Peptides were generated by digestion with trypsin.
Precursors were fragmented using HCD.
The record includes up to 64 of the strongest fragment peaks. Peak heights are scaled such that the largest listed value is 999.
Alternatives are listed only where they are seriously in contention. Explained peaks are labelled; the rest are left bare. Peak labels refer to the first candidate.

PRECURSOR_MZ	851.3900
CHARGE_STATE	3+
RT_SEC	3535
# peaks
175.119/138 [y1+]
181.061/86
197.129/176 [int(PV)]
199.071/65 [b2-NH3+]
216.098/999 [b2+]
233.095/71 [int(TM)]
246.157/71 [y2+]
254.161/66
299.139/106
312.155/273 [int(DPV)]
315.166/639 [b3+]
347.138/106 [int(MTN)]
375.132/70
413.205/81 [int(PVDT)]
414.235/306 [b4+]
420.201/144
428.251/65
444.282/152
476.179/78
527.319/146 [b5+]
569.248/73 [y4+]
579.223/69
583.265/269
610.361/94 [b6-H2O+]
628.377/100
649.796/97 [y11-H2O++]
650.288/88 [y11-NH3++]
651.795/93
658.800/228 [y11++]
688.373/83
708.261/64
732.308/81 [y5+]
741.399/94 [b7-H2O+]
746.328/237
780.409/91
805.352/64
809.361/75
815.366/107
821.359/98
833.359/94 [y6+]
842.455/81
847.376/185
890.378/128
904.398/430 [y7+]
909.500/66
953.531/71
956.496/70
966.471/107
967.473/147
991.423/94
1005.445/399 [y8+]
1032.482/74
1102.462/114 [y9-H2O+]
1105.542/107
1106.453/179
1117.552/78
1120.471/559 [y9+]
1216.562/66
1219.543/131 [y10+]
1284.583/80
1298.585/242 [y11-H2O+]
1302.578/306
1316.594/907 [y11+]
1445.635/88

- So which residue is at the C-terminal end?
  Arginine, written R.

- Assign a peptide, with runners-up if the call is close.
  SQVVLTMTNM(ox)DPVDTATYYC(cam)AR - high, 95%